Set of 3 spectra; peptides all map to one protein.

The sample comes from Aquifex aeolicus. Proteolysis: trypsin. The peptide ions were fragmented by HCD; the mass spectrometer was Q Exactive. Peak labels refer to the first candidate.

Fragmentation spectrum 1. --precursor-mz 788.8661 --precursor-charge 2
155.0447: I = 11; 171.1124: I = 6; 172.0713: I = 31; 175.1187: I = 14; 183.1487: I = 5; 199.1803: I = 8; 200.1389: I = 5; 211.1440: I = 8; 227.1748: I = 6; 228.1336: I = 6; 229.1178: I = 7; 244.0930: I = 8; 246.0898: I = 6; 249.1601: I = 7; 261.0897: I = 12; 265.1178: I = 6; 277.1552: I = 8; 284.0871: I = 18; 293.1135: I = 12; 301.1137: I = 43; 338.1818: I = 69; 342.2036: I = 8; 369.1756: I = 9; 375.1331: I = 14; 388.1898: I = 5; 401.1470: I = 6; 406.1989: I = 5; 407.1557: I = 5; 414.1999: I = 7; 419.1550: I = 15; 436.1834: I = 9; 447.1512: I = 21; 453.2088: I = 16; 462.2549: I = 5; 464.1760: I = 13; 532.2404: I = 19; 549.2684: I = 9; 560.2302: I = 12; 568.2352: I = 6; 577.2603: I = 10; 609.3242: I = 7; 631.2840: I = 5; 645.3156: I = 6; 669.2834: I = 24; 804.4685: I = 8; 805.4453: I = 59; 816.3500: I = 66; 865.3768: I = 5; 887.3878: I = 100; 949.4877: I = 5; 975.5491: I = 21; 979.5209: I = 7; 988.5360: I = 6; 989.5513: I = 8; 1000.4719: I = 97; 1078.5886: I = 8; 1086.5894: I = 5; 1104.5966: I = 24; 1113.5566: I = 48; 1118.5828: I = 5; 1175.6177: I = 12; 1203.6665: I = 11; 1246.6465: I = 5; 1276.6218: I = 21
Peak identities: y1 +R at 175.1187, y2 +Y at 338.1818, y3 +D at 453.2088, y4 +D at 568.2352, y5 +T at 669.2834, y6 +F at 816.3500, y7 +A at 887.3878, y8 +L at 1000.4719, y9 +L at 1113.5566, y10 +Y at 1276.6218, b2 +GN at 172.0713, b3 +E at 301.1137, b4 +Y at 464.1760, b5 +L at 577.2603, y3-NH3 at 436.1834, b2-NH3 at 155.0447, b3-NH3 at 284.0871, b4-NH3 at 447.1512, b5-NH3 at 560.2302, a5 at 549.2684, internal LL-CO at 199.1803, internal LL at 227.1748, internal NE at 244.0930, internal YL-CO at 249.1601, internal EY-CO at 265.1178, internal YL at 277.1552, internal EY at 293.1135, internal EYL at 406.1989, internal NEY at 407.1557
Plausible peptides:
* GNEYLLAFTDDYR: confident

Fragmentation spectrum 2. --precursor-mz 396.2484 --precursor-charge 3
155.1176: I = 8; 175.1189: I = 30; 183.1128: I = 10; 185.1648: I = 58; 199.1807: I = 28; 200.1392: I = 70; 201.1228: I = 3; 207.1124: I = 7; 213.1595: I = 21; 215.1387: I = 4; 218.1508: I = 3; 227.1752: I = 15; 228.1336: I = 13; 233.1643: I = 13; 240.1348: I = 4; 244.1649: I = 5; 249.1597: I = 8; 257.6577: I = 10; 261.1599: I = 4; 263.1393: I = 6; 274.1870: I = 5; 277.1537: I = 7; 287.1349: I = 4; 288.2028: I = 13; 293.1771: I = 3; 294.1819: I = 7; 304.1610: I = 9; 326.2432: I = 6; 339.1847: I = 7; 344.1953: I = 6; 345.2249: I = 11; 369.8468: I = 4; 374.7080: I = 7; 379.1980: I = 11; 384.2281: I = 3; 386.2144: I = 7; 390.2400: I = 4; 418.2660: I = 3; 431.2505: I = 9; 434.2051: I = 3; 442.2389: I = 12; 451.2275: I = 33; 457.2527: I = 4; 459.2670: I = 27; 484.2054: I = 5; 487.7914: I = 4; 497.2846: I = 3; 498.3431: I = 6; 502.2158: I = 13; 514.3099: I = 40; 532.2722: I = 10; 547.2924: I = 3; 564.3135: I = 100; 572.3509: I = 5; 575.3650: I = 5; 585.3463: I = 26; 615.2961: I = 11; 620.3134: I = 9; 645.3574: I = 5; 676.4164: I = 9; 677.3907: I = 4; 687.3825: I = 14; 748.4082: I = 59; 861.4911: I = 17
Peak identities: y4 at 514.3099, y4++ at 257.6577, y5 +A at 585.3463, y5++ at 293.1771, y6 +Y at 748.4082, y6++ at 374.7080, y7 +L at 861.4911, y7++ at 431.2505, y8++ +I at 487.7914, b2 +LV at 213.1595, b3 +I at 326.2432, y4-NH3 at 497.2846, a2 at 185.1648, parent-H2O+++ at 390.2400
Plausible peptides:
* LVILYAPNRK: confident

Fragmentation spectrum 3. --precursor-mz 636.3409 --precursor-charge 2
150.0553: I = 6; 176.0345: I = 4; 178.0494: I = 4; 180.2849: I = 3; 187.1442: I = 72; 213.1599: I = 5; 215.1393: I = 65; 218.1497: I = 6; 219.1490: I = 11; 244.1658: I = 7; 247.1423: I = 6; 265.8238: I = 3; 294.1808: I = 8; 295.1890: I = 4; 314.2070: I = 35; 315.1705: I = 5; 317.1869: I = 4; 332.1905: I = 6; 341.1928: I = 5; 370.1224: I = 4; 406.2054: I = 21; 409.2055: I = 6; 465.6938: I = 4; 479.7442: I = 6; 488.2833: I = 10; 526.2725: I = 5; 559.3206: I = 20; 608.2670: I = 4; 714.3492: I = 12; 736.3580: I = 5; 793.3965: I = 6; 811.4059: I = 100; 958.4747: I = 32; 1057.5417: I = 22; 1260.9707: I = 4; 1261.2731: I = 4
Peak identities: y3 +HGK at 341.1928, y5 +GQ at 526.2725, y7 +ST at 714.3492, y8 +P at 811.4059, y8++ at 406.2054, y9 +F at 958.4747, y9++ at 479.7442, y10 +V at 1057.5417, b2 +TI at 215.1393, b3 +V at 314.2070, y8-H2O at 793.3965, a2 at 187.1442, internal IV at 213.1599, internal VF-CO at 219.1490, internal VF at 247.1423
Plausible peptides:
* TIVFPSTGQHGK: confident

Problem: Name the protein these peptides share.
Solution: Uncharacterized protein (aq_492, O66782).

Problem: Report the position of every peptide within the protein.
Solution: GNEYLLAFTDDYR (18-30), TIVFPSTGQHGK (53-64), LVILYAPNRK (235-244).

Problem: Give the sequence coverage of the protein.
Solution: 11% of the sequence (35 out of 312 residues).